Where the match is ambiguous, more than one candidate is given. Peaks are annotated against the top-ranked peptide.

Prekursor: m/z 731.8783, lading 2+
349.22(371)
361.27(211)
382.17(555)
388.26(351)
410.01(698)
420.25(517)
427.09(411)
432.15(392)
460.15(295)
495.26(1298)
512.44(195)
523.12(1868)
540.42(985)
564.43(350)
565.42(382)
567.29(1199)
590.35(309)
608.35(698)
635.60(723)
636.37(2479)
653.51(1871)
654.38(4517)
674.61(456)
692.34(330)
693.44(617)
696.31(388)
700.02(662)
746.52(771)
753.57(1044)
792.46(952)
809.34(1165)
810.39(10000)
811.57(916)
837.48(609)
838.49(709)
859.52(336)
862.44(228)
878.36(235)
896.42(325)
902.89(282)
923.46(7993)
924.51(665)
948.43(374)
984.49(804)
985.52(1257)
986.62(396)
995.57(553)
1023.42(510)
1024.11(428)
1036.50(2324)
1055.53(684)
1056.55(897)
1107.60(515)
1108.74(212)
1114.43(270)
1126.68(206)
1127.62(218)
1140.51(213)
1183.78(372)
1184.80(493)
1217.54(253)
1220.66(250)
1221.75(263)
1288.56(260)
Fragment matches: 349.22 y_3 +CAR; 420.25 y_4 +A; 567.29 y_5 +M(ox); 654.38 y_6 +S; 753.57 y_7 +V; 810.39 y_8 +G; 923.46 y_9 +L; 1036.50 y_10 +I; 1107.60 y_11 +A; 1221.75 y_12 +N; 540.42 b_6; 653.51 b_7 +L; 809.34 b_9 +GV; 896.42 b_10 +S; 1217.54 b_13 +M(ox)AC; 1288.56 b_14 +A; 523.12 b_6-NH3; 692.34 b_8-H2O; 693.44 b_8-NH3; 512.44 a_6; 636.37 b_7-NH3 or y_6-H2O; 792.46 b_9-NH3 or y_8-H2O; 811.57 y_8+i; 924.51 y_9+i; 1108.74 y_11+i
ID: LGANAILGVSM(ox)ACAR 0.99
Modified residues: oxidation on M11
Bonds covered: 12 of 14
Protein match: Enolase (eno, P37869)
Taxon: Bacillus subtilis
Neutral mass: 1461.742 Da
Residues the ladder does not order: L1-A3

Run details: Species: Bacillus subtilis subsp. subtilis str. 168. Experimental condition: strain: 168; material: cells; medium: LB; extract: anti-FLAG affinity pull-down, in-gel tryptic digest. The proteins were cleaved with trypsin. Data acquired on Q Exactive Plus. Fragments were measured at unit resolution, so match them within 0.5 m/z.